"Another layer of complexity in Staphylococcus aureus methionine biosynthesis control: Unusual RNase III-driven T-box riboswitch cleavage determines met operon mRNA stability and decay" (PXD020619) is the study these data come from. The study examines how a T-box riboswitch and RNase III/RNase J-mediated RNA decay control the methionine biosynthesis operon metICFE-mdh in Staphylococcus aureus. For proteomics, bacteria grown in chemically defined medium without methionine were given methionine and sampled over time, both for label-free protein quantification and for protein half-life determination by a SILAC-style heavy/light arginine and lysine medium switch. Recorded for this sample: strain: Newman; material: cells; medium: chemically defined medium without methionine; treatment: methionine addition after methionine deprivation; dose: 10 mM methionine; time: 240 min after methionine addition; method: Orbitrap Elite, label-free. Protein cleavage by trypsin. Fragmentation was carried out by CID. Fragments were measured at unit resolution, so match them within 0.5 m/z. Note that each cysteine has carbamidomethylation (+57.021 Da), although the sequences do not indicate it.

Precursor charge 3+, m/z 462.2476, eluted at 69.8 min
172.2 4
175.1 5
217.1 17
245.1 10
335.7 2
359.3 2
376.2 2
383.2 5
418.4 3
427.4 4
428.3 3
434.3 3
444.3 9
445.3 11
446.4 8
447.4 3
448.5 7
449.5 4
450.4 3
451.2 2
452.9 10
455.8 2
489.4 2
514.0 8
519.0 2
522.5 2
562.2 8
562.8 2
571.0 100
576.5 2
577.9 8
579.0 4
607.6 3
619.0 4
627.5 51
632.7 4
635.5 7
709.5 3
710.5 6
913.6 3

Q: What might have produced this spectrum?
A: MLNIQDVSHLSK (confidence 0.99)

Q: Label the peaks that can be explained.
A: a_2 or y_2-17 (217.1) | b_2 (245.1) | y_6^2 (335.7) | b_3 (359.3) | a_4 (444.3) | y_9^2 (514.0) | y_10^2 (571.0) | b_10^2 (576.5) | y_11^2 (627.5) | y_8 (913.6)

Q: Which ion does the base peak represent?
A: You are looking at y_10^2 at m/z 571.0, which corresponds to the last 10 residues (NIQDVSHLSK), charge 2+.

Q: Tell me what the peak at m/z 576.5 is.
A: m/z 576.5 represents b_10^2, namely the first 10 residues (MLNIQDVSHL), charge 2+.

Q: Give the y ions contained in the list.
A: y6, y8, y9, y10 and y11.